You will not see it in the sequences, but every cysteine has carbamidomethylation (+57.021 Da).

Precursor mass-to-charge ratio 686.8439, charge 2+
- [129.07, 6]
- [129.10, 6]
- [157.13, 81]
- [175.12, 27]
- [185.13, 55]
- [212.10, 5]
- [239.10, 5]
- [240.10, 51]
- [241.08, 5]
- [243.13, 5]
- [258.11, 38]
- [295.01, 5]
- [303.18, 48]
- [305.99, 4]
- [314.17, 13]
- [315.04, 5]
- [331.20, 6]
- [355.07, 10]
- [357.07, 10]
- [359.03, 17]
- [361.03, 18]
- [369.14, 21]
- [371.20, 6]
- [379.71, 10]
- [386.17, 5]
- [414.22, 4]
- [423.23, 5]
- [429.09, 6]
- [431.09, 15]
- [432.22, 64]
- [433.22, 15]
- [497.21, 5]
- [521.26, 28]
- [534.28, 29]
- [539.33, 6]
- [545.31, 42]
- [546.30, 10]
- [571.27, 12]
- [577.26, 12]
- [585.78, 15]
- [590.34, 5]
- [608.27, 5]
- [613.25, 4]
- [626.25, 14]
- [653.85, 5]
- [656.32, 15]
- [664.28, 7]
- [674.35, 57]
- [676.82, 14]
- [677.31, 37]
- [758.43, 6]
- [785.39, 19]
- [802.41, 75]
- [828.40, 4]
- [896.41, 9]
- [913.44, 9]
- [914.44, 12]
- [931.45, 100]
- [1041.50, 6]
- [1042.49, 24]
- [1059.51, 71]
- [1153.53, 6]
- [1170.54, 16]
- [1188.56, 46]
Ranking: {"ALQ[Deamidated]QEQEIEQR": "very strong"}
Molecular formula: C56H93N17O23; Precursor error: +7.4 ppm; Matched intensity: 68%; Measured neutral mass: 1371.673 Da
Assignments: a2 157.13 | y1 175.12 | b2 185.13 | int. LQ[Deamidated] 243.13 | int. Q[Deamidated]Q 258.11 | y2 303.18 | b3 314.17 | int. LQ[Deamidated]Q 371.20 | int. QEQ 386.17 | y3 432.22 | y8-H2O^2+ 521.26 | y4 545.31 | b5 571.27 | y9-H2O^2+ 585.78 | y5 674.35 | y6-NH3 785.39 | y6 802.41 | y7-H2O 913.44 | y7-NH3 914.44 | y7 931.45 | y8-H2O 1041.50 | y8-NH3 1042.49 | y8 1059.51 | y9-H2O 1170.54 | y9 1188.56

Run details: The sample derives from Homo sapiens. The enzyme used for digestion was trypsin. Fragmentation technique: HCD.